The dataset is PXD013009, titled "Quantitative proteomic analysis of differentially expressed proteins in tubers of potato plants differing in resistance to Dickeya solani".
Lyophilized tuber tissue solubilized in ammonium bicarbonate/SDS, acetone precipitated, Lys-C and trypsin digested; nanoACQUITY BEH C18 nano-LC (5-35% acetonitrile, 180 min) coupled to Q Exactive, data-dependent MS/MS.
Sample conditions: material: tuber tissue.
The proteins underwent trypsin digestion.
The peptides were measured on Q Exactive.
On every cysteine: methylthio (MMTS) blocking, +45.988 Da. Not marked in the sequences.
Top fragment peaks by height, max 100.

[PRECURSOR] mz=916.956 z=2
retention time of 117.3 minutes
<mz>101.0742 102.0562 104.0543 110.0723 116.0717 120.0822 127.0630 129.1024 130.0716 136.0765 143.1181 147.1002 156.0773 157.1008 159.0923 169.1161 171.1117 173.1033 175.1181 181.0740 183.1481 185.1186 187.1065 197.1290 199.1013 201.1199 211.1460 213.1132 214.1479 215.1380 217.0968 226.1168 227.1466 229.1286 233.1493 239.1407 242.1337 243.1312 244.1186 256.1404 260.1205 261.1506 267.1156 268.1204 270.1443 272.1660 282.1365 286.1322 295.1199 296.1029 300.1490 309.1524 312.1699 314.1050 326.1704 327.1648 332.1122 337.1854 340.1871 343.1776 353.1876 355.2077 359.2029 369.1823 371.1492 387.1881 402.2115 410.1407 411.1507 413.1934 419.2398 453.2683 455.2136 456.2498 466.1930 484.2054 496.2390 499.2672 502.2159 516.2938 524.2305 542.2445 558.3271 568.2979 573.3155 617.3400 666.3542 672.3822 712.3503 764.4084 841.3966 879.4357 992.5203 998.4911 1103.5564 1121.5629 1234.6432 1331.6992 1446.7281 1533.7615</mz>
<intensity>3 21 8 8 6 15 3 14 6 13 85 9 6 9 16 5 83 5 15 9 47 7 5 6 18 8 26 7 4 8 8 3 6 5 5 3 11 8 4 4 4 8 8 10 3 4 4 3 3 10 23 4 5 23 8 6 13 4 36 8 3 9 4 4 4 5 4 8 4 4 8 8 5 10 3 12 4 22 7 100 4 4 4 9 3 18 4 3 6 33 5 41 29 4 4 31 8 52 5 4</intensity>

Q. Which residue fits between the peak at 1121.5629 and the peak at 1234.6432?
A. The interval measures 113.0803 and matches leucine or isoleucine (L/I), residue mass 113.0841.

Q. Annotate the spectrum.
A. y1 = 175.1181, y3 = 419.2398, y4 = 516.2938, y5 = 617.3400, y6 = 764.4084, y7 = 879.4357, y8 = 992.5203, y9 = 1121.5629, y10 = 1234.6432, y11 = 1331.6992, y11²⁺ = 666.3542, y12 = 1446.7281, y13 = 1533.7615, b2 = 171.1117, b4 = 387.1881, b5 = 502.2159, b7 = 712.3503, b8 = 841.3966, y3-NH3 = 402.2115, y4-NH3 = 499.2672, y9-H2O = 1103.5564, b5-H2O = 484.2054, a2 = 143.1181, int(PI-CO) = 183.1481, int(PI) = 211.1460, int(DPI) = 326.1704, int(PIE) = 340.1871, int(PIEI) = 453.2683, int(DPIE) = 455.2136, int(PIEID) = 568.2979, imm E = 102.0562, imm F = 120.0822

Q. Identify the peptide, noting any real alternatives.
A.
  GLESDPIEIDFTPPFR, probability 99%

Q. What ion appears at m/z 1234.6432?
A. The identity of the m/z 1234.6432 peak is y10: the last 10 residues (IEIDFTPPFR), charge 1+.

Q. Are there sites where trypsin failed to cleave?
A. None present.

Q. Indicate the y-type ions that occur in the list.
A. y1, y3, y4, y5, y6, y7, y8, y9, y10, y11, y12 and y13.

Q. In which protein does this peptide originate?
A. Lysine--tRNA ligase (LOC102596211, M1CK13), residues 364 to 379 (shared; other genes: 1).